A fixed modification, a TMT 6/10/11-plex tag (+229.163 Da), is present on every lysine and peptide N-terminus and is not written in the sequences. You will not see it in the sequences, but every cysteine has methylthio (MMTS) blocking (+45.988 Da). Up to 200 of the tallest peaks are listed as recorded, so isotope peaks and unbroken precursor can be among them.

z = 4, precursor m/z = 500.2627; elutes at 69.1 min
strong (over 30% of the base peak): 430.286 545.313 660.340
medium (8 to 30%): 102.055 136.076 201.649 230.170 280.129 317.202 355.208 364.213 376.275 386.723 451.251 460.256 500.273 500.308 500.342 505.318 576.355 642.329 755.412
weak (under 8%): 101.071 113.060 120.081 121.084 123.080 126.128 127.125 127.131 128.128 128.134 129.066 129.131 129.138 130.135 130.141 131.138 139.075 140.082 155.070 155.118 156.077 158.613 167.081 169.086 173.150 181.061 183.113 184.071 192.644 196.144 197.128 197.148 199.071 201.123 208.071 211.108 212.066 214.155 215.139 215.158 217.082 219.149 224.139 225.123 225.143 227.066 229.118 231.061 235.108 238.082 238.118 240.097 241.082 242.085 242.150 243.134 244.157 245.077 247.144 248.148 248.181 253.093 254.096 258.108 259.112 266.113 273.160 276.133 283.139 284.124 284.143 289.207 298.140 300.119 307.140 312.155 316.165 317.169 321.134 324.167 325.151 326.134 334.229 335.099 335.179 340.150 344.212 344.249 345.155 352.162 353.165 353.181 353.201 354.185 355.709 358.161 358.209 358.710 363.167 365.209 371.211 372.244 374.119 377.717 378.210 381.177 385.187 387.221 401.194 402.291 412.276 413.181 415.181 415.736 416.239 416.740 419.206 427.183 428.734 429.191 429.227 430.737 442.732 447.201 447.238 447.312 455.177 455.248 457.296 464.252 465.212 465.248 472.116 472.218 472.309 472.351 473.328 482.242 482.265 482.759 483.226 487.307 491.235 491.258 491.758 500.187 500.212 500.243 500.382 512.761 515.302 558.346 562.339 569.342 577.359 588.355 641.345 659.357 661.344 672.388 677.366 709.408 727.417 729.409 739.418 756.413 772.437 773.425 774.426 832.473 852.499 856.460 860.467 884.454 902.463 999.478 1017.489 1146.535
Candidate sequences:
- SIDDLEDELYAQ(+0.98)K | 99%
Mods: deamidation on Q12
Precursor error: -1.5 ppm
Intensity explained: 49%
Backbone bonds with an ion: 12 of 12
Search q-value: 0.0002
Source protein: Tropomyosin alpha-1 chain (Tpm1, P58771)
Location: 252-264
Protein's organism: Mus musculus
Neutral mass: 1997.022 Da
Residues whose order the peaks leave open: none
Peak annotations:
m/z 102.055: imm(E)
m/z 126.128: tag reporter
m/z 127.125: tag reporter
m/z 127.131: tag reporter
m/z 128.128: tag reporter
m/z 128.134: tag reporter
m/z 129.131: tag reporter
m/z 129.138: tag reporter
m/z 130.135: tag reporter
m/z 130.141: tag reporter
m/z 131.138: tag reporter
m/z 136.076: imm(Y)
m/z 201.123: int(ID-CO)
m/z 215.139: int(LE-CO)
m/z 217.082: int(ED-CO)
m/z 225.123: int(LE-H2O)
m/z 227.066: int(ED-H2O)
m/z 229.118: int(ID)
m/z 230.170: intact tag
m/z 231.061: int(DD)
m/z 235.108: int(YA)
m/z 243.134: int(LE)
m/z 245.077: int(ED)
m/z 289.207: a1
m/z 317.202: b1
m/z 340.150: int(DLE-H2O)
m/z 358.161: int(DLE)
m/z 374.119: int(EDE)
m/z 376.275: y1
m/z 402.291: a2
m/z 412.276: b2-H2O
m/z 430.286: b2
m/z 482.759: y6-NH3^2
m/z 487.307: y2-H2O
m/z 505.318: y2
m/z 545.313: b3
m/z 558.346: y3-H2O
m/z 576.355: y3
m/z 577.359: y3 13C
m/z 642.329: b4-H2O
m/z 660.340: b4
m/z 661.344: b4 13C
m/z 739.418: y4
m/z 755.412: b5-H2O
m/z 756.413: b5-H2O 13C
m/z 773.425: b5
m/z 774.426: b5 13C
m/z 852.499: y5
m/z 884.454: b6-H2O
m/z 902.463: b6
m/z 999.478: b7-H2O
m/z 1017.489: b7
m/z 1146.535: b8

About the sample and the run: Source organism: Mus musculus. Tissue proteins extracted, trypsin digested, TMT 10-plex labeled and pooled; acetyl-lysine immunoaffinity enrichment, then TiO2 phosphopeptide enrichment of flow-through; 2D nanoLC-MS/MS on Dionex UltiMate 3000 with Orbitrap Fusion Lumos, MS2 quantification. Recorded for this sample: strain: C57BL/6J; material: quadriceps muscle; extract: TiO2 phosphopeptide enrichment (acetyl-lysine flow-through); sex: female; mixed groups: young, aged, aged + Corylin, pooled reference. Proteolysis: trypsin. The mass spectrometer was Orbitrap Fusion Lumos.